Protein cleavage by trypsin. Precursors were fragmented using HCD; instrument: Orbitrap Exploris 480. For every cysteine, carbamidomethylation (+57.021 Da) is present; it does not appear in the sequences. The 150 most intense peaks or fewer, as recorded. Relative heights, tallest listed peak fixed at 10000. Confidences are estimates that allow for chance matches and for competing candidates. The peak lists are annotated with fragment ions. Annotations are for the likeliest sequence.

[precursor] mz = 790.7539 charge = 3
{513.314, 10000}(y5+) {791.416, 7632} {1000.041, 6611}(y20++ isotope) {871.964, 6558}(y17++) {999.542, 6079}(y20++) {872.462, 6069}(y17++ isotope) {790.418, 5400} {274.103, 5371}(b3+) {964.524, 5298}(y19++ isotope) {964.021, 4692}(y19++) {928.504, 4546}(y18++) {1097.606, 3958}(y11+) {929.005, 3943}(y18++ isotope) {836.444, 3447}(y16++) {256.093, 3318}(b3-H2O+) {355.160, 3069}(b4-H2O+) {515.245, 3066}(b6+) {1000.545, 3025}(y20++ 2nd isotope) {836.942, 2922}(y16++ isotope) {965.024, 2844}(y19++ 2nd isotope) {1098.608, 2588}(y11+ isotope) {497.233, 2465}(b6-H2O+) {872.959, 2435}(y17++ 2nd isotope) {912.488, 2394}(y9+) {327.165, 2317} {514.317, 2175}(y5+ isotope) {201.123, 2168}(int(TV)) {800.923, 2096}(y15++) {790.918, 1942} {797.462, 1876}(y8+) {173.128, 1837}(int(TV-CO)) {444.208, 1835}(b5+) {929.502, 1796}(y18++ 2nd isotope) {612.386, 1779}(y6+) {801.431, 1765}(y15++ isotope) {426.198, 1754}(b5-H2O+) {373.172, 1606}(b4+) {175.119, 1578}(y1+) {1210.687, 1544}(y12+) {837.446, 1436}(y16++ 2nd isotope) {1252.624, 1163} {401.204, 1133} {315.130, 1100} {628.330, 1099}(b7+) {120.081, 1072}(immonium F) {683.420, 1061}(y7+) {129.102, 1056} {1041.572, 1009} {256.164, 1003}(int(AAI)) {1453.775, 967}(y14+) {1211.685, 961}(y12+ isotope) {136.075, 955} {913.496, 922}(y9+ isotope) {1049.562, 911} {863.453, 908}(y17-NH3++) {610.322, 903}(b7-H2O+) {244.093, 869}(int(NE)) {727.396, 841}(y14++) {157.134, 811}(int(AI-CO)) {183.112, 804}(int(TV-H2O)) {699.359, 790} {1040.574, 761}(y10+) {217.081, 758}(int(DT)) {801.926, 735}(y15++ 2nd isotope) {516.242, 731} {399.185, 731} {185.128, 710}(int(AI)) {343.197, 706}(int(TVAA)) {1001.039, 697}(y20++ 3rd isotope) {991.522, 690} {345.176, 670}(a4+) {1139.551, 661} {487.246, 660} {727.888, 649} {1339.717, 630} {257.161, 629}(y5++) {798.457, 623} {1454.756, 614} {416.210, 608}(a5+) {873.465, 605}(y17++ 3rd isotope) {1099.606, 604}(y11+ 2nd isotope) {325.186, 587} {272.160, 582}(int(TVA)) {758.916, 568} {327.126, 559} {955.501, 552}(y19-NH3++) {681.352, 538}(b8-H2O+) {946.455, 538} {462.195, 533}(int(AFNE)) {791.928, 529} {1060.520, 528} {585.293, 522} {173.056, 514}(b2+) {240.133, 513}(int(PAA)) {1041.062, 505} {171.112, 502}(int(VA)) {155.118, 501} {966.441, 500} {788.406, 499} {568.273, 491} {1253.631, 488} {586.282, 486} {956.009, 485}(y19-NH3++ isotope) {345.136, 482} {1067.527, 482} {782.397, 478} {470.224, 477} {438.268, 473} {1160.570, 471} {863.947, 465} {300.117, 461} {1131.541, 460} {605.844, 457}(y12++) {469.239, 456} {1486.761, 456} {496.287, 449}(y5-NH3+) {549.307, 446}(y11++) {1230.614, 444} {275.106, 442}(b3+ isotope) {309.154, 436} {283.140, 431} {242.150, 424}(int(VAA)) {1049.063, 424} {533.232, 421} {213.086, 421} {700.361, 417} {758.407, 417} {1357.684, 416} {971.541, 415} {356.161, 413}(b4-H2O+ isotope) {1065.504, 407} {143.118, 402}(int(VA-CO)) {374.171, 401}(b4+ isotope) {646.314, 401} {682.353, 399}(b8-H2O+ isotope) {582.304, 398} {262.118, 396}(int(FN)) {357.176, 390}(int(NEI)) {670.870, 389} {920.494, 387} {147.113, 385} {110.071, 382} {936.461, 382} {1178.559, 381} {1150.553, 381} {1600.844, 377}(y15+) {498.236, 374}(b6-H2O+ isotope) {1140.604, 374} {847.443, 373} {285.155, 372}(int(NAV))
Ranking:
1. GDTVAAIAAFNEIGKDNAVPAAVR (high, 99%)
Mods: none
Elemental formula: C103H168N30O34
Mass error: +2.5 ppm
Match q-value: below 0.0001